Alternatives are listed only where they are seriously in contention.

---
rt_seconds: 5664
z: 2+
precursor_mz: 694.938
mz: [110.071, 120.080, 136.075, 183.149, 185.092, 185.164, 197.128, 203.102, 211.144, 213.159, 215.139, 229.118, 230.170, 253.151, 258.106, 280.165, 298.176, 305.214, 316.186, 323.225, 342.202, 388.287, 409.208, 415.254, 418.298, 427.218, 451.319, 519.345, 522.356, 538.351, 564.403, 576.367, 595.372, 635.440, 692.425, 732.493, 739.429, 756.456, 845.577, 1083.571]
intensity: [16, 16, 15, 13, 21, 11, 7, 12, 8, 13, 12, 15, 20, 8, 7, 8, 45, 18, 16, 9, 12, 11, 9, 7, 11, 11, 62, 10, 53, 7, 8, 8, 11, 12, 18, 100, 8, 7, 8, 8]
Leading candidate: TTLVELPIAK(+304.21) 99%
PTMs: a TMTpro tag on K10
Molecular formula: C58[13C]7H114N12[15N]2O18
Calculated monoisotopic mass: 1387.8611 Da
Matched intensity: 67%
Backbone bonds with an ion: 8 of 9
Protein's organism: Mus musculus
Neutral mass: 1387.861 Da
Order taken from the database: none
Fragment ions:
ion	m/z
y4	732.493
y1	451.319
y2	522.356
b3-H2O	298.176
b2-H2O	185.092
cleaved tag	305.214
b3	316.186
internal VE	229.118
internal LP-CO	183.149
internal LV	213.159
internal TL	215.139
b2	203.102
y3	635.440
internal LVE	342.202
internal LV-CO	185.164
internal LP	211.144
y5	845.577
internal TL-H2O	197.128
b4	415.254

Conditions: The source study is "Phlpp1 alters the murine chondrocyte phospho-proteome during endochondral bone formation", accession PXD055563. The sample derives from Mus musculus. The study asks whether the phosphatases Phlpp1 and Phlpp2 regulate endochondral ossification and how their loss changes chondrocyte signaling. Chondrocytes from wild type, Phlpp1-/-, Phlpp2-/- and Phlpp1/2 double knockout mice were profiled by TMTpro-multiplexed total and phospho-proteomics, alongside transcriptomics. Recorded for this sample: material: chondrocytes; extract: total protein (unenriched); fraction: 05. Digestion was done with trypsin. Data were collected on Orbitrap Fusion Lumos.